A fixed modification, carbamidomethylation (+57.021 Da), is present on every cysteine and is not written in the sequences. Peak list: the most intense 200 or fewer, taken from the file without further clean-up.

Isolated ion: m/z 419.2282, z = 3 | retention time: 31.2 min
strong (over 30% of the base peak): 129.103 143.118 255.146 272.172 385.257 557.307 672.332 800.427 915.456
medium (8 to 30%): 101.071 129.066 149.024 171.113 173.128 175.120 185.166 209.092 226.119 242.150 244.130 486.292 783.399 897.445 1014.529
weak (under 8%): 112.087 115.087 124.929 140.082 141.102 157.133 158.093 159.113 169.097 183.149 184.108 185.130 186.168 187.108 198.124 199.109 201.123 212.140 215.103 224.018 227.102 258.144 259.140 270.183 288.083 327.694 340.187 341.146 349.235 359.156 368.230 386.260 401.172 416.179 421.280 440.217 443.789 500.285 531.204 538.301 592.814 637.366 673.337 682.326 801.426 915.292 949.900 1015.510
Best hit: AGLVDKDGDIPR
Match probability: 0.99
Modifications: none; Molecular formula: C53H90N16O19; Bonds covered: 11 of 11; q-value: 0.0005; From protein: MFS transporter, AGZA family, xanthine/uracil permease (HMPREF9195_00191, A0AA87NNU5); Residues: 269-280; Stretches of unproven order: none
Assignments: 101.071 a2 | 112.087 imm R-NH3 | 129.066 b2 | 143.118 internal GL-CO | 158.093 y1-NH3 | 171.113 internal GL | 175.120 y1 | 187.108 internal VD-CO | 215.103 internal VD | 242.150 b3 | 244.130 internal DK | 255.146 y2-NH3 | 270.183 internal GLV | 272.172 y2 | 288.083 internal DGD | 359.156 internal DKD | 368.230 y3-NH3 | 385.257 y3 | 386.260 y3+i | 416.179 internal DKDG | 500.285 y4 | 557.307 y5 | 592.814 y11^2 | 672.332 y6 | 673.337 y6+i | 783.399 y7-NH3 | 800.427 y7 | 801.426 y7+i | 897.445 y8-H2O | 915.456 y8 | 1014.529 y9

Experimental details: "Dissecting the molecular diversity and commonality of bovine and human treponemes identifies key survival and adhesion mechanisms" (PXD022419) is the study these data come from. The sample: material: cell pellet. The protein sample was treated with trypsin for digestion. Measurements were performed with Q Exactive as the instrument.